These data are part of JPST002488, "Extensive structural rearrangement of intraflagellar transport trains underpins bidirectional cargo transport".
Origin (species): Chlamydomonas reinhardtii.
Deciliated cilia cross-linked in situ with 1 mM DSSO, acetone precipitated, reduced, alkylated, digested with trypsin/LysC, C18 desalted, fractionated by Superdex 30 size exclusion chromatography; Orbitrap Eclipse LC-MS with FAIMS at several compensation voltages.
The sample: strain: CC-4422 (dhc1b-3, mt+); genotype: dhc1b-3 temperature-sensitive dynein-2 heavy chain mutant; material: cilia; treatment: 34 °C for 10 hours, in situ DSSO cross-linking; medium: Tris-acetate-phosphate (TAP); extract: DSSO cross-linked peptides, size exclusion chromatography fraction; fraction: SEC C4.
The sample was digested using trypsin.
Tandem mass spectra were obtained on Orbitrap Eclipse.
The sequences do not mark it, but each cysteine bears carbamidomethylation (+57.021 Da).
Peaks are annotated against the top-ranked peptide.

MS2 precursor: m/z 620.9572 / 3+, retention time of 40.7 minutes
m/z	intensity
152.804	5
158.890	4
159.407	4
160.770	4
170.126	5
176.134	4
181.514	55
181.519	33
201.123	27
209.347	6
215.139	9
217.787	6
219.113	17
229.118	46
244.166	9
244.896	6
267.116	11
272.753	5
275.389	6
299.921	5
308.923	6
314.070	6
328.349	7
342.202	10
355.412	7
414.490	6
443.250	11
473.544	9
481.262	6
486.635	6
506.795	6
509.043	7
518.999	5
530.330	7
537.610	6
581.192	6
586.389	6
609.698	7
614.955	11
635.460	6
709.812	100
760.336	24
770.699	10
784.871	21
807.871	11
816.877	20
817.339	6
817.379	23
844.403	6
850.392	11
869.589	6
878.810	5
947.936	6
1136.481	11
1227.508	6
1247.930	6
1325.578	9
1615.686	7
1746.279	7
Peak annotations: 1136.481 y9, 709.812 y12++ +PGQ, 760.336 y13++ +T, 816.877 y14++ +L, 229.118 b2 +VE, 342.202 b3 +L, 443.250 b4 +T, 807.871 y14-H2O++, 201.123 a2, 614.955 precursor-H2O+++, 817.379 y14++ 13C
Peptide: VELTPGQGPFCEDHFK - 90%
Molecular formula: C83H121N21O26S; Explained intensity: 42%; Cleavages seen: 4 of 15; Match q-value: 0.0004; Source protein: SOUL heme-binding protein (CHLRE_06g299700v5, A0A2K3DQW1); Protein positions: 98-113; Protein's organism: Chlamydomonas reinhardtii; Observed mass: 1859.850 Da; Order not fixed by the main ion series: V1-E2, P5-Q7, G8-K16